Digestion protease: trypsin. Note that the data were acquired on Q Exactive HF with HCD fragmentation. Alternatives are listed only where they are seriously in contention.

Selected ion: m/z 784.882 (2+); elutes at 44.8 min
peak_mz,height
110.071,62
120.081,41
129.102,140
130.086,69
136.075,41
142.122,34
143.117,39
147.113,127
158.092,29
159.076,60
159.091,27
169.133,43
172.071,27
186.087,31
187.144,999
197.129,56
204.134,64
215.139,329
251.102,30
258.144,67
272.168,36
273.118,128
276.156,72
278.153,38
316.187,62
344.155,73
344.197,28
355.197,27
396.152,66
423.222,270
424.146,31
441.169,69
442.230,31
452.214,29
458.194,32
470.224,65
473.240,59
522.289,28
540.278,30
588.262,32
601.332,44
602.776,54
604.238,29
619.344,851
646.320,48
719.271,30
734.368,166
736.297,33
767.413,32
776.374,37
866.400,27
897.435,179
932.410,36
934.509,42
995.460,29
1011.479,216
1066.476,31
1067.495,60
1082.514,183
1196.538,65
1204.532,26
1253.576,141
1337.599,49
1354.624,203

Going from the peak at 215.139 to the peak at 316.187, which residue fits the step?
Spacing 101.048 -> threonine (T), residue mass 101.048.

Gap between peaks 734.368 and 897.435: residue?
Here the gap is 163.067, a match for tyrosine (Y) with its residue mass of 163.063.

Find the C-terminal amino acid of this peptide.
Residue: lysine (K).

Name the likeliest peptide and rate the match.
TITGNANYDPVFEK
Probability correct: 99%

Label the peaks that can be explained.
[(120.081, "Imm-F"), (129.102, "y(1)-H2O"), (130.086, "y(1)-NH3"), (136.075, "Imm-Y"), (147.113, "y(1)"), (158.092, "internal NA-CO"), (159.076, "internal TG"), (172.071, "internal GN"), (186.087, "internal NA"), (187.144, "a(2)"), (197.129, "b(2)-H2O"), (215.139, "b(2)"), (258.144, "y(2)-H2O"), (273.118, "internal TGN"), (276.156, "y(2)"), (316.187, "b(3)"), (344.155, "internal TGNA"), (344.197, "internal PVF"), (355.197, "b(4)-H2O"), (423.222, "y(3)"), (470.224, "b(5)-NH3"), (473.240, "internal PVFE"), (522.289, "y(4)"), (540.278, "b(6)-H2O"), (601.332, "y(5)-H2O"), (619.344, "y(5)"), (734.368, "y(6)"), (776.374, "parent-NH3²⁺"), (897.435, "y(7)"), (932.410, "b(9)-H2O"), (1011.479, "y(8)"), (1082.514, "y(9)"), (1253.576, "y(11)"), (1337.599, "y(12)-NH3"), (1354.624, "y(12)")]

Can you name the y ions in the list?
y1, y2, y3, y4, y5, y6, y7, y8, y9, y11 and y12.

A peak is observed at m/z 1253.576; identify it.
m/z: 1253.576 | Ion: y(11) | Description: the last 11 residues (GNANYDPVFEK), charge 1+

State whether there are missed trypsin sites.
None present.

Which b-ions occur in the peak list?
b2 and b3.